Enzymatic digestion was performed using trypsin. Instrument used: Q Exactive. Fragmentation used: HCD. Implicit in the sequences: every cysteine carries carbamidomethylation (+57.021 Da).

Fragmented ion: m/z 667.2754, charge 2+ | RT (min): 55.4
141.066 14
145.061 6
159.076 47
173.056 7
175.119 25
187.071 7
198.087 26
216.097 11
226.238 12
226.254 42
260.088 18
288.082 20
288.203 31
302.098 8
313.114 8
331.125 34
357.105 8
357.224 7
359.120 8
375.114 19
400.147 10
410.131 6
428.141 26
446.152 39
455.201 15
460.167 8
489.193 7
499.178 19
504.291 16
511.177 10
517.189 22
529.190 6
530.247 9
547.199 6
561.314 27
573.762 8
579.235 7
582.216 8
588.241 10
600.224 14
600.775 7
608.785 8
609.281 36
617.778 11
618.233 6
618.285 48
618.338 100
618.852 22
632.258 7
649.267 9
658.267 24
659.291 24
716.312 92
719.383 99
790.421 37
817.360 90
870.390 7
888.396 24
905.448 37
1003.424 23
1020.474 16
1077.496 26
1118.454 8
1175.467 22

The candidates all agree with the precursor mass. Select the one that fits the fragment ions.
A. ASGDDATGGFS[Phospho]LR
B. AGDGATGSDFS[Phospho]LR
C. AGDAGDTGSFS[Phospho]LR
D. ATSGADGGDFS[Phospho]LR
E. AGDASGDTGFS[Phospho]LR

A (ASGDDATGGFS[Phospho]LR). b and y ions with a match: 17 for A, 3 for B, 3 for C, 3 for D and 4 for E.

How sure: firm
Assignments: 175.12 is y1; 288.20 is y2; 455.20 is y3; 659.29 is y5; 716.31 is y6; 817.36 is y7; 888.40 is y8; 1003.42 is y9; 1118.45 is y10; 1175.47 is y11; 588.24 is y11^2; 159.08 is b2; 216.10 is b3; 331.13 is b4; 446.15 is b5; 517.19 is b6; 618.23 is b7; 357.22 is y3-H3PO4; 504.29 is y4-H3PO4; 561.31 is y5-H3PO4; 618.34 is y6-H3PO4; 719.38 is y7-H3PO4; 790.42 is y8-H3PO4; 870.39 is y8-H2O; 905.45 is y9-H3PO4; 1020.47 is y10-H3PO4; 1077.50 is y11-H3PO4; 579.24 is y11-H2O^2; 141.07 is b2-H2O; 198.09 is b3-H2O; 313.11 is b4-H2O; 428.14 is b5-H2O; 499.18 is b6-H2O; 600.22 is b7-H2O; 489.19 is a6; 618.29 is parent-H3PO4^2; 658.27 is parent-H2O^2; 145.06 is SG internal; 173.06 is GD internal; 187.07 is DA internal; 260.09 is SGD internal; 288.08 is GDD internal; 302.10 is DDA internal; 359.12 is GDDA internal; 375.11 is SGDD internal